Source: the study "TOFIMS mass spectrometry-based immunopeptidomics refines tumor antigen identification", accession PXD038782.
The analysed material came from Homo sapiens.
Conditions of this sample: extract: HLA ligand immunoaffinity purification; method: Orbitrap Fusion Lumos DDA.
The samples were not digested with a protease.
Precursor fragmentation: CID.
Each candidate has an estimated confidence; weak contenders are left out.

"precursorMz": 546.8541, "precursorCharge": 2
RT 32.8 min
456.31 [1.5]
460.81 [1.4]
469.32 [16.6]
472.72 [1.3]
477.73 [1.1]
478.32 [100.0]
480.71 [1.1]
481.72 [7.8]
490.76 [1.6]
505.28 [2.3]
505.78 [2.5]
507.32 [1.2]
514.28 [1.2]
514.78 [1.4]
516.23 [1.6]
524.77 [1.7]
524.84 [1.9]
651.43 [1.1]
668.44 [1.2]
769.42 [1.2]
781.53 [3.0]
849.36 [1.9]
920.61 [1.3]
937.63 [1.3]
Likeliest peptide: ATLRLIIRH
Confidence in the match: confident
Modified residues: none | Chemical formula: C49H89N17O11 | Calculated mass: 1091.6927 Da | Mass error: +0.8 ppm | Share of listed intensity explained: 17% | Bond coverage: 5 of 8 | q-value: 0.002 | Taxon: Homo sapiens | Observed mass: 1091.694 Da
Ion assignments:
y5: 651.43
y7: 920.61
y7²⁺: 460.81
b6: 668.44
b7: 781.53
b8: 937.63
b8²⁺: 469.32